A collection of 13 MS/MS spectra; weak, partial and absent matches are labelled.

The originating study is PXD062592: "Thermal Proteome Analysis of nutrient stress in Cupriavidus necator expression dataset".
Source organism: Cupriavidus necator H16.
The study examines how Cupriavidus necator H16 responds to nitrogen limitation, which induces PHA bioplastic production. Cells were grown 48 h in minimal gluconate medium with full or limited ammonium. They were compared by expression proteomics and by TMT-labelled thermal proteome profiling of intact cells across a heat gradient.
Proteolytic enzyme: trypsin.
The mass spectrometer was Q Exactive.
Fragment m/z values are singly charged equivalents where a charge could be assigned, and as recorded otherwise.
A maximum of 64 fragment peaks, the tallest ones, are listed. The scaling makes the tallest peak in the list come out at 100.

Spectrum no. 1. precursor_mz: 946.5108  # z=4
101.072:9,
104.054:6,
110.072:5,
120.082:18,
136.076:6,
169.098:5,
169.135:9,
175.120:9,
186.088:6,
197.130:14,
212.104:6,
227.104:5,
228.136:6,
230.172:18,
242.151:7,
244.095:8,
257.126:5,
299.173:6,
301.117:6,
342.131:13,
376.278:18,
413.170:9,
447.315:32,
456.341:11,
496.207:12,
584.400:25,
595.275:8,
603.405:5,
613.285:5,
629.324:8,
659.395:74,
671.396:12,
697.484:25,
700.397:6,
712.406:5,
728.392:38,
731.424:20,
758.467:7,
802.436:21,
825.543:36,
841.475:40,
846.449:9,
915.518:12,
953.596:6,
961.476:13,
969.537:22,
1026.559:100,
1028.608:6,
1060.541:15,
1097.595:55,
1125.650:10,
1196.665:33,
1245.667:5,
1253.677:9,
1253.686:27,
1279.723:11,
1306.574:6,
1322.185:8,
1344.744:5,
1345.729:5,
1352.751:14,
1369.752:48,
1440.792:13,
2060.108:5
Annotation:
  376.278 y1 +K[TMT6plex]
  447.315 y2 +A
  659.395 y4 +PD
  758.467 y5 +V
  1245.667 y10
  1344.744 y11 +V
  629.324 b5
  728.392 b6 +V
  841.475 b7 +L
  969.537 b8 +Q
  1026.559 b9 +G
  1097.595 b10 +A
  1196.665 b11 +V
  1253.677 b12 +G
  1352.751 b13 +V
  700.397 a6
  169.135 internal VP-CO
  186.088 internal QG
  197.130 internal VP
  227.104 internal PE
  228.136 internal QV
  242.151 internal LQ
  257.126 internal QGA
  299.173 internal LQG
  342.131 internal PED
  413.170 internal PEDA
  613.285 internal PEDATV
  101.072 Q immonium
  120.082 F immonium
  230.172 intact tag
Ranking:
  [TMT6plex]-NNGGGVLQGAVGVAAAFLPEDATVVSTNGQVPDAK[TMT6plex] selected as M+1 0.90
Matched intensity: 58% | Bonds covered: 15 of 34 | Protein: C-terminal processing peptidase-3, periplasmic (ctp, Q0KET9)

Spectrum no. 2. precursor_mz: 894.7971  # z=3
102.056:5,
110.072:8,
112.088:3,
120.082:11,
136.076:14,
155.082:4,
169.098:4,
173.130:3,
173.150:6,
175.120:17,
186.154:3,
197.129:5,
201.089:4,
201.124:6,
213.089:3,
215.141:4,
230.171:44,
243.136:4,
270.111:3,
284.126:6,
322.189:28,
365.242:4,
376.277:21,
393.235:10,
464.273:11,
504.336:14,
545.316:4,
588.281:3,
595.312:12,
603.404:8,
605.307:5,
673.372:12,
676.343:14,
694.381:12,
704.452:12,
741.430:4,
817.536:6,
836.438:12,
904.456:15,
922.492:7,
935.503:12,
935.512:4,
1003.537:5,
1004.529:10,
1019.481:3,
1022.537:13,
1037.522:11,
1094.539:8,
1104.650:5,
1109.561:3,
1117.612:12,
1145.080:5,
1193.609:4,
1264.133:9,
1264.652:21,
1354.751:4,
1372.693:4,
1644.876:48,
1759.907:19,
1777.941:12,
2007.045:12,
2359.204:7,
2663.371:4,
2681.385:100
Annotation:
  175.120 y1 +R
  322.189 y2 +F
  605.307 y5 +PGE
  676.343 y6 +A
  904.456 y8 +VE
  1019.481 y9 +D
  1644.876 y15
  1759.907 y16 +D
  1109.561 y20^2+
  1145.080 y21^2+ +A
  393.235 b1 +[TMT6plex]-Y
  464.273 b2 +A
  595.312 b3 +M
  694.381 b4 +V
  922.492 b6 +ID
  1037.522 b7 +D
  1094.539 b8 +G
  1193.609 b9 +V
  1777.941 b14
  1003.537 b16^2+ +VE
  588.281 y5-NH3
  1372.693 y12-NH3
  365.242 a1
  2681.385 p
  155.082 internal PG
  169.098 internal AP
  173.130 internal VT-CO
  201.089 internal EA
  201.124 internal VT
  284.126 internal PGE
  102.056 E immonium
  112.088 R-NH3 immonium
  120.082 F immonium
  136.076 Y immonium
  230.171 intact tag
Ranking:
  [TMT6plex]-YAMVIDDGVVTRLDVEAPGEFR selected as M+1 0.99
Matched intensity: 66% | Bonds covered: 14 of 21 | Protein: Glutathione-dependent peroxiredoxin (H16_A3267, Q0K6N0)

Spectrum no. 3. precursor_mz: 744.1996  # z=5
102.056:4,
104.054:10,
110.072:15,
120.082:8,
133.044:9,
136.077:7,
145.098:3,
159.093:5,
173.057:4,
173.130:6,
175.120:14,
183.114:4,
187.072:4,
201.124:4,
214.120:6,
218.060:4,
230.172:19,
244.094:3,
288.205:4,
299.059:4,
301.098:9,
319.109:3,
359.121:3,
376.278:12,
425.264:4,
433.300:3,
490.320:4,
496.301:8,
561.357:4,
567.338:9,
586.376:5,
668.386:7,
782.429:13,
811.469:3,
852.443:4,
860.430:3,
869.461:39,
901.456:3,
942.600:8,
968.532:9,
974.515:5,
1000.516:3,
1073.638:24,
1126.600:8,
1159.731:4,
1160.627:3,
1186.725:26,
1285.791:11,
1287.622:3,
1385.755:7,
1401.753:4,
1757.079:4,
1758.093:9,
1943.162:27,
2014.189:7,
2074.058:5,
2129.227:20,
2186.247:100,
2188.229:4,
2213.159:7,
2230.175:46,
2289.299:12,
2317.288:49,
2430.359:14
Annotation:
  175.120 y1 +R
  288.205 y2 +L
  425.264 y3 +H
  496.301 y4 +A
  567.338 y5 +A
  668.386 y6 +T
  782.429 y7 +N
  869.461 y8 +S
  968.532 y9 +V
  1126.600 y11 +GT
  942.600 b7
  1073.638 b8 +M
  1186.725 b9 +L
  1285.791 b10 +V
  586.376 b12^3+ +NK[TMT6plex]
  1943.162 b14 +GE
  2014.189 b15 +A
  2129.227 b16 +D
  2186.247 b17 +G
  2317.288 b18 +M
  2430.359 b19 +I
  852.443 y8-NH3
  2289.299 a18
  173.057 internal DG
  173.130 internal TV-CO
  183.114 internal TV-H2O
  187.072 internal GE
  201.124 internal TV
  214.120 internal VN
  218.060 internal C[Carbamidomethyl]G
  244.094 internal ADG
  301.098 internal C[Carbamidomethyl]GT-H2O
  319.109 internal C[Carbamidomethyl]GT
  102.056 E immonium
  104.054 M immonium
  110.072 H immonium
  133.044 C(cam) immonium
  230.172 intact tag
Ranking:
  [TMT6plex]-RTTLIGAMLVNK[TMT6plex]GEADGMIC[Carbamidomethyl]GTVSNTAAHLR selected as M+1 0.90
  [TMT6plex]-RTTLIGAMLVN[Deamidated]K[TMT6plex]GEADGMIC[Carbamidomethyl]GTVSNTAAHLR 0.10
Deamidation and a 13C precursor both add about 1 Da.
Matched intensity: 76% | Bonds covered: 21 of 30 | Protein: Malic enzyme (NAD-binding) (maeA, Q0K6Z3)

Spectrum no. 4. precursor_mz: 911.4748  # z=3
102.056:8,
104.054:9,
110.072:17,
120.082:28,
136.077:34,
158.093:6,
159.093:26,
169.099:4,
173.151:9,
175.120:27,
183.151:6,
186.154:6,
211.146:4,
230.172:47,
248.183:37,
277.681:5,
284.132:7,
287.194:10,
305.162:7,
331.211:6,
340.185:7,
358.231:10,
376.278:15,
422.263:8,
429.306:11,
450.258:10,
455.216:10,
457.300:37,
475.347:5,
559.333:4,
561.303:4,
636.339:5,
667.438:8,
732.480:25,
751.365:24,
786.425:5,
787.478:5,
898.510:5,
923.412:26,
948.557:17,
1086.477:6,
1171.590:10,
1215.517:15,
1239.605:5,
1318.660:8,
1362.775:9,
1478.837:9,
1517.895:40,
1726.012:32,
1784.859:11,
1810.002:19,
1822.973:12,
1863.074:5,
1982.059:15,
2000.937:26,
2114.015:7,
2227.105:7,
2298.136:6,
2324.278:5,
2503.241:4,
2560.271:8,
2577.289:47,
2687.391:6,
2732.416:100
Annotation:
  175.120 y1 +R
  732.480 y6
  948.557 y8 +TD
  1517.895 y11 +PK[TMT6plex]D
  1810.002 y13 +YE
  1982.059 y15 +GD
  287.194 b1 +[TMT6plex]-G
  450.258 b2 +Y
  636.339 b3 +W
  751.365 b4 +D
  923.412 b6 +GD
  1086.477 b7 +Y
  1215.517 b8 +E
  1784.859 b11 +PK[TMT6plex]D
  2000.937 b13 +TD
  2114.015 b14 +L
  2227.105 b15 +L
  2298.136 b16 +A
  158.093 y1-NH3
  305.162 y2-NH3
  358.231 y6-NH3^2+
  422.263 a2
  2732.416 p
  786.425 internal PK[TMT6plex]DTD
  102.056 E immonium
  120.082 F immonium
  136.077 Y immonium
  159.093 W immonium
  230.172 intact tag
Ranking:
  [TMT6plex]-GYWDGDYEPK[TMT6plex]DTDLLALFR 0.99
Matched intensity: 60% | Bonds covered: 13 of 18

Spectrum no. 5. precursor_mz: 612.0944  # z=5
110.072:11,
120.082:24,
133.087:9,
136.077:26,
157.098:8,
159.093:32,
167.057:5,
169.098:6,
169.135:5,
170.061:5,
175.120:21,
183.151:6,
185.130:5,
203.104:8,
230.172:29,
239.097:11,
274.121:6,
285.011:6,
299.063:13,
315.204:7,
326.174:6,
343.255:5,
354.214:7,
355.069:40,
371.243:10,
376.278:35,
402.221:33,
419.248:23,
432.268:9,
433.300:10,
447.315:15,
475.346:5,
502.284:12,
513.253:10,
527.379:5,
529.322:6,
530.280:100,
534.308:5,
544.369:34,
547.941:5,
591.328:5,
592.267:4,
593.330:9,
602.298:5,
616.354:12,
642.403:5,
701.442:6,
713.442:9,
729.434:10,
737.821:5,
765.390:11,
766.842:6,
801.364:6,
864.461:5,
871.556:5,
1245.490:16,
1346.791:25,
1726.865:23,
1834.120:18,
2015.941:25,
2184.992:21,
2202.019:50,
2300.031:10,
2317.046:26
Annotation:
  175.120 y1 +R
  371.243 y3 +PV
  534.308 y4 +Y
  591.328 y5 +G
  765.390 y7 +SS
  864.461 y8 +V
  2015.941 y19
  2202.019 y20 +W
  2317.046 y21 +D
  402.221 b2 +[TMT6plex]-GD
  530.280 b3 +Q
  354.214 y3-NH3
  2184.992 y20-NH3
  2300.031 y21-NH3
  513.253 b3-NH3
  502.284 a3
  185.130 internal LA
  326.174 internal PLD
  110.072 H immonium
  120.082 F immonium
  136.077 Y immonium
  159.093 W immonium
  230.172 intact tag
Ranking:
  [TMT6plex]-GDQPLDWGMGEHLAFASLVSSGYPVR + a calcium ion in place of two protons (+37.947 Da) (site open) 0.40

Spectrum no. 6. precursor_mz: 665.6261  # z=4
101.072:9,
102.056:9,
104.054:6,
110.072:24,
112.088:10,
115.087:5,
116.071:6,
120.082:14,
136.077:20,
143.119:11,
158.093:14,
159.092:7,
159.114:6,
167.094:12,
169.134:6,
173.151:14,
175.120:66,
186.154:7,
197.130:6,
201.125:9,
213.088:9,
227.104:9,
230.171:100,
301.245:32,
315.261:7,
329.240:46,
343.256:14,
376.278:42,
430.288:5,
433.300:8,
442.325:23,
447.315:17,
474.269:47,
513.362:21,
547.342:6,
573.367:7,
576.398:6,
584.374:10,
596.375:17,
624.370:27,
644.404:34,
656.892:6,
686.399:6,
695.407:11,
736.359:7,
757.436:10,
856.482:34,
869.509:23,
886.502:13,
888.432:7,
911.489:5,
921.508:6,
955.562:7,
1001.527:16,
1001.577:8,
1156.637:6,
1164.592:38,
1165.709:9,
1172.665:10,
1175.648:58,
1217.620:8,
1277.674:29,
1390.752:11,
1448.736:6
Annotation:
  376.278 y1 +K[TMT6plex]
  447.315 y2 +A
  584.374 y3 +H
  869.509 y6 +PST
  329.240 b1 +[TMT6plex]-V
  430.288 b2 +T
  624.370 b3 +H[Carbamidomethyl]
  695.407 b4 +A
  921.508 b6 +PE
  1164.592 b9 +AGD
  1277.674 b10 +L
  1390.752 b11 +L
  301.245 a1
  596.375 a3
  102.056 E immonium
  110.072 H immonium
  230.171 intact tag
Ranking:
  [TMT6plex]-VTH[Carbamidomethyl]APEAGDLLVTVTPSTHAK[TMT6plex] 0.75

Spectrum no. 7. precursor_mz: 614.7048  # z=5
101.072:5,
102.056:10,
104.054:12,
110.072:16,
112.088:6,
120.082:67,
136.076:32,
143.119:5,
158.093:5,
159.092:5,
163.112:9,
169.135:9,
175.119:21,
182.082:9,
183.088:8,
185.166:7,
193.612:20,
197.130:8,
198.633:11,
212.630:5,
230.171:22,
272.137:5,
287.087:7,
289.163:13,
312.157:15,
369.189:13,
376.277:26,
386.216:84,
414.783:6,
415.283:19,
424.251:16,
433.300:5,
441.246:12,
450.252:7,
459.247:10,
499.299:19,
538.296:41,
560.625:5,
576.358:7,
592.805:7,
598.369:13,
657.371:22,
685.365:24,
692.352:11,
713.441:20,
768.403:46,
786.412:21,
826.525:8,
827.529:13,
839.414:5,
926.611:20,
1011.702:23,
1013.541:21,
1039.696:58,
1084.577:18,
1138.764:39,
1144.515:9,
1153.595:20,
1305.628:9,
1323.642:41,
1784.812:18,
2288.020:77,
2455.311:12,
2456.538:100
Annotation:
  175.119 y1 +R
  289.163 y3 +GG
  386.216 y4 +P
  193.612 y4^2+
  499.299 y5 +I
  598.369 y6 +V
  1323.642 y25^2+
  424.251 b2 +[TMT6plex]-GH
  212.630 b2^2+
  538.296 b3 +N
  685.365 b4 +F
  786.412 b5 +T
  450.252 b6^2+ +L
  1013.541 b7 +N
  1084.577 b8 +A
  1784.812 b14
  2288.020 b19
  1144.515 b19^2+
  158.093 y1-NH3
  272.137 y3-NH3
  369.189 y4-NH3
  692.352 y14-NH3^2+
  768.403 b5-H2O
  441.246 b6-H2O^2+
  1153.595 b9-H2O
  657.371 a4
  110.072 H immonium
  112.088 R-NH3 immonium
  120.082 F immonium
  136.076 Y immonium
  230.171 intact tag
Ranking:
  [TMT6plex]-GHNFTLNASFAEIDPAGYDALVIPGGR and a calcium ion in place of two protons (+37.947 Da), position not fixed by the fragments 0.90
Protein: DJ-1/PfpI family protein (thiJ, Q0KEM7)

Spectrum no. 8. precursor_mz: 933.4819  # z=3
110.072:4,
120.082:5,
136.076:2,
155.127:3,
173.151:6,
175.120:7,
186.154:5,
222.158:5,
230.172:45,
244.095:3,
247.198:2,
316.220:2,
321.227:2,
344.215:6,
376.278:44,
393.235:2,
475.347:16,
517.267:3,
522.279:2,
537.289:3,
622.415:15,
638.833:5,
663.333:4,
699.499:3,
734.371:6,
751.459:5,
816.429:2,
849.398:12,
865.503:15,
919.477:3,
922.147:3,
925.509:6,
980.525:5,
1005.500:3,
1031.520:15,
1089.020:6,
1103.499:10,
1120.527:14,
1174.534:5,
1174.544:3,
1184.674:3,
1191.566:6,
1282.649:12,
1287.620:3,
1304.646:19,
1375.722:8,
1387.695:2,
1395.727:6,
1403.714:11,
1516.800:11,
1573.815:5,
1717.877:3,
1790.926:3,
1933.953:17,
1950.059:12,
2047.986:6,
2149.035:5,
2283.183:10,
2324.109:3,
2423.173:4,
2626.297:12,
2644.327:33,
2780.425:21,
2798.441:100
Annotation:
  376.278 y1 +K[TMT6plex]
  475.347 y2 +V
  622.415 y3 +F
  751.459 y4 +E
  865.503 y5 +N
  980.525 y6 +D
  1282.649 y10
  1395.727 y11 +L
  1950.059 y16
  2283.183 y19 +FAD
  344.215 b1 +[TMT6plex]-N
  663.333 b4 +GDF
  734.371 b5 +A
  849.398 b6 +D
  1005.500 b7 +R
  1120.527 b8 +D
  1191.566 b9 +A
  1304.646 b10 +I
  1403.714 b11 +V
  1516.800 b12 +L
  1573.815 b13 +G
  1717.877 b15 +GS
  1933.953 b17 +TD
  2047.986 b18 +N
  1089.020 b19^2+ +E
  2324.109 b20 +F
  2423.173 b21 +V
  1103.499 b8-NH3
  1174.534 b9-NH3
  1287.620 b10-NH3
  316.220 a1
  1375.722 a11
  2798.441 p
  244.095 internal NE
  120.082 F immonium
  230.172 intact tag
Ranking:
  [TMT6plex]-NGDFADRDAIVLGGSTDNEFVK[TMT6plex] 0.99
Matched intensity: 73% | Bonds covered: 19 of 21 | Protein: Alkyl hydroperoxide reductase C (H16_A1460, Q0KBM6)

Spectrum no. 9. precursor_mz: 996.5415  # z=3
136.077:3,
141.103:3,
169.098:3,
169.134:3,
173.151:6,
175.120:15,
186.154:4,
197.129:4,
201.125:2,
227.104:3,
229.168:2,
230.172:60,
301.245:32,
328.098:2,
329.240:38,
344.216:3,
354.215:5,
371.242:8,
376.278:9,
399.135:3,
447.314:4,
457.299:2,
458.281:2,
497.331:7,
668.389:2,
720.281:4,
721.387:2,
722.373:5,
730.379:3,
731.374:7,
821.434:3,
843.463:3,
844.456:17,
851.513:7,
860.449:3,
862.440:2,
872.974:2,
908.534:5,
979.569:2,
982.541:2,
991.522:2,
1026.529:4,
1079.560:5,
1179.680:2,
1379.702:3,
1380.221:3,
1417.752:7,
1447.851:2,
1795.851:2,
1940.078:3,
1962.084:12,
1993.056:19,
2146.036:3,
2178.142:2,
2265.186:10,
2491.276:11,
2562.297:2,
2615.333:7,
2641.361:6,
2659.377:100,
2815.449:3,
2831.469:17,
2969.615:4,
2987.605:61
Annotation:
  175.120 y1 +R
  371.242 y3 +PV
  851.513 y9
  908.534 y10 +G
  979.569 y11 +A
  1179.680 y13 +SL
  1940.078 y20
  2178.142 y22 +TD[Cation:Na]
  2265.186 y23 +S
  2491.276 y25 +PE
  2562.297 y26 +A
  2659.377 y27 +P
  329.240 b1 +[TMT6plex]-V
  497.331 b3 +PA
  354.215 y3-NH3
  2641.361 y27-H2O
  301.245 a1
  2987.605 p
  141.103 internal PA-CO
  169.098 internal PA
  169.134 internal VP-CO
  197.129 internal VP
  201.125 internal TV
  227.104 internal PE
  230.172 intact tag
Ranking:
  [TMT6plex]-VPAPESTDVLTVSNFSLAGPGGAVVPVR plus a sodium ion in place of a proton (+21.982 Da), site not determined 0.40

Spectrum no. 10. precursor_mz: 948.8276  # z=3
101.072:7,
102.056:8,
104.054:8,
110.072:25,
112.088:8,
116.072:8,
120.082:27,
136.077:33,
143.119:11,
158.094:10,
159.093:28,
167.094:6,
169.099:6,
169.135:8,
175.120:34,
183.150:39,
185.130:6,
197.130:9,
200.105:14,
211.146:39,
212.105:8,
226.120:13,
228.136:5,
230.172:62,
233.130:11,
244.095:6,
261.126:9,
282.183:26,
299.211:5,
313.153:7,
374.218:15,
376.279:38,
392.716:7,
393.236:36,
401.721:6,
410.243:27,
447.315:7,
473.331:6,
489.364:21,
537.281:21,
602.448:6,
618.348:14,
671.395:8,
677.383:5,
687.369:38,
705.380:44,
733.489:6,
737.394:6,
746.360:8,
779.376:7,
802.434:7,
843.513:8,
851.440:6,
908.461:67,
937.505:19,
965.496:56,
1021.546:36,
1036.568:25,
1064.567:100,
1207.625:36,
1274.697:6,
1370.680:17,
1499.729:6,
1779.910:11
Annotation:
  175.120 y1 +R
  374.218 y3 +AQ
  537.281 y4 +Y
  737.394 y6 +SL
  851.440 y7 +N
  908.461 y8 +G
  1021.546 y9 +L
  1207.625 y10 +W
  1370.680 y11 +Y
  1779.910 y15
  393.236 b1 +[TMT6plex]-Y
  618.348 b3 +PQ
  705.380 b4 +S
  802.434 b5 +P
  965.496 b6 +Y
  1064.567 b7 +V
  1274.697 b9 +PL
  158.094 y1-NH3
  687.369 b4-H2O
  677.383 a4
  937.505 a6
  1036.568 a7
  169.135 internal VP-CO
  183.150 internal PL-CO
  185.130 internal LA
  197.130 internal VP
  200.105 internal AQ
  211.146 internal PL
  226.120 internal PQ
  233.130 internal PY-CO
  261.126 internal PY
  282.183 internal PLA
  313.153 internal PQS
  410.243 internal PLAQ
  101.072 Q immonium
  112.088 R-NH3 immonium
  136.077 Y immonium
  159.093 W immonium
  230.172 intact tag
Ranking:
  [TMT6plex]-YPQSPYVPLAQYWLGNSLYAQR selected as M+1 0.95
  [TMT6plex]-YPQSPYVPLAQ[Deamidated]YWLGNSLYAQR 0.05
Deamidation and a 13C precursor both add about 1 Da.
Matched intensity: 79% | Bonds covered: 16 of 21 | Protein: Cell division coordinator CpoB (cpoB, Q0K7W7)

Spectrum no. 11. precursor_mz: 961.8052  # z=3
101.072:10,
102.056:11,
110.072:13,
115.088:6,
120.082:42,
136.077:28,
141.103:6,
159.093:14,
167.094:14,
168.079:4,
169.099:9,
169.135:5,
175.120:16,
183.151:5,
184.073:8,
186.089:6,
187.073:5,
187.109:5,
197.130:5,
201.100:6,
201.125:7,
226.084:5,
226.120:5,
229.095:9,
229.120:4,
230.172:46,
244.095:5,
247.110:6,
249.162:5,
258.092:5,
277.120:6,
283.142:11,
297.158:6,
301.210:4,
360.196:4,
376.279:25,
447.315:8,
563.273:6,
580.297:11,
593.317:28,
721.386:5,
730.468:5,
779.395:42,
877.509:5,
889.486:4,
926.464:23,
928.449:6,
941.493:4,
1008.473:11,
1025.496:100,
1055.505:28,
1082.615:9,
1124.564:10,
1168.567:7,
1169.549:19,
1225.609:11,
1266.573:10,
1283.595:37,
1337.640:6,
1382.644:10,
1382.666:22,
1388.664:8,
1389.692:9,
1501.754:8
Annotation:
  175.120 y1 +R
  580.297 y5
  928.449 y8 +ANY
  1025.496 y9 +P
  1124.564 y10 +V
  1225.609 y11 +T
  1388.664 y12 +Y
  1501.754 y13 +I
  593.317 b3 +[TMT6plex]-SFE
  779.395 b4 +W
  926.464 b5 +F
  1055.505 b6 +E
  1169.549 b7 +N
  1283.595 b8 +N
  1382.666 b9 +V
  563.273 y5-NH3
  1008.473 y9-NH3
  1266.573 b8-NH3
  141.103 internal PA-CO
  169.099 internal PA
  169.135 internal VP-CO
  186.089 internal AN
  197.130 internal VP
  201.100 internal NN-CO
  201.125 internal TV
  226.084 internal EN-H2O
  229.095 internal NN
  244.095 internal EN
  277.120 internal FE
  283.142 internal PAN
  102.056 E immonium
  110.072 H immonium
  120.082 F immonium
  136.077 Y immonium
  159.093 W immonium
  230.172 intact tag
Ranking:
  [TMT6plex]-SFEWFENNVIYTVPANYPGH[Carbamidomethyl]GR 0.70

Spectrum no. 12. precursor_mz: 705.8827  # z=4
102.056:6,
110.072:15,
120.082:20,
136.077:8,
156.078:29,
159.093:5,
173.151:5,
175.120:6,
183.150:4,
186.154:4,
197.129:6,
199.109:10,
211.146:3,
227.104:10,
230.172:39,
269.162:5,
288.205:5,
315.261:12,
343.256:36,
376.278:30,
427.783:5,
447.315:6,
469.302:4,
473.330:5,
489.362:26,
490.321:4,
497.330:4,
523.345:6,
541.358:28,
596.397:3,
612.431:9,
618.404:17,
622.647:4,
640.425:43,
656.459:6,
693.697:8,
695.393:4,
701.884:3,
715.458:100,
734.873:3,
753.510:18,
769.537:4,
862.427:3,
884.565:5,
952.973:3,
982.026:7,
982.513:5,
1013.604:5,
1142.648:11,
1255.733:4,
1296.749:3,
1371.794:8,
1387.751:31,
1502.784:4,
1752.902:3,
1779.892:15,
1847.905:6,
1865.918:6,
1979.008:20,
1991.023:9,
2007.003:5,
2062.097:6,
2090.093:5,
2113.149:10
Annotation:
  376.278 y1 +K[TMT6plex]
  489.362 y2 +L
  618.404 y3 +E
  715.458 y4 +P
  1502.784 y12
  1865.918 y15 +SFE
  343.256 b1 +[TMT6plex]-L
  541.358 b3 +PT
  640.425 b4 +V
  753.510 b5 +L
  2007.003 b17
  1847.905 y15-H2O
  523.345 b3-H2O
  315.261 a1
  612.431 a4
  1979.008 a17
  183.150 internal PL-CO
  197.129 internal VP
  199.109 internal PT
  211.146 internal PL
  227.104 internal PE
  102.056 E immonium
  120.082 F immonium
  230.172 intact tag
Ranking:
  [TMT6plex]-LPTVLTTSFEDGPNGPLVPELK[TMT6plex] and a calcium ion in place of two protons (+37.947 Da), position not fixed by the fragments 0.90

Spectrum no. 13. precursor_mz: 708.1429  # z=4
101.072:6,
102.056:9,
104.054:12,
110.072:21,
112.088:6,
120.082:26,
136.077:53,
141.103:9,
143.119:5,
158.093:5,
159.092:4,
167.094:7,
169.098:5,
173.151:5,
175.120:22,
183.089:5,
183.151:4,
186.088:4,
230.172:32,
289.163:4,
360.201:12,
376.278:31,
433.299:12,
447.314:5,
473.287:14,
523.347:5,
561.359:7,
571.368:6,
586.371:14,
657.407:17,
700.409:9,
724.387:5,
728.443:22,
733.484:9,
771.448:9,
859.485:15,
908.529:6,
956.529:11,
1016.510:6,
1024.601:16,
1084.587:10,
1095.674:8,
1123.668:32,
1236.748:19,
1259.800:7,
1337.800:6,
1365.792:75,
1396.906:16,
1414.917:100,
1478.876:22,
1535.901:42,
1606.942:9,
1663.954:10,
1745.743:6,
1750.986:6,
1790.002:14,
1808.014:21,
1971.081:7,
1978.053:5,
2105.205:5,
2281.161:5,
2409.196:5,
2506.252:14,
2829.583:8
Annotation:
  175.120 y1 +R
  289.163 y2 +N
  360.201 y3 +A
  473.287 y4 +L
  586.371 y5 +L
  657.407 y6 +A
  728.443 y7 +A
  859.485 y8 +M
  1024.601 b4
  1123.668 b5 +V
  1236.748 b6 +L
  1365.792 b7 +E
  1478.876 b8 +I
  1535.901 b9 +G
  1606.942 b10 +A
  1663.954 b11 +G
  1750.986 b12 +S
  1808.014 b13 +G
  1971.081 b14 +Y
  158.093 y1-NH3
  1016.510 y20-NH3^2+
  1790.002 b13-H2O
  1095.674 a5
  1337.800 a7
  186.088 internal AN
  102.056 E immonium
  104.054 M immonium
  110.072 H immonium
  112.088 R-NH3 immonium
  136.077 Y immonium
  230.172 intact tag
Ranking:
  [TMT6plex]-K[TMT6plex]H[Carbamidomethyl]ENVLEIGAGSGYMAALLANR 0.70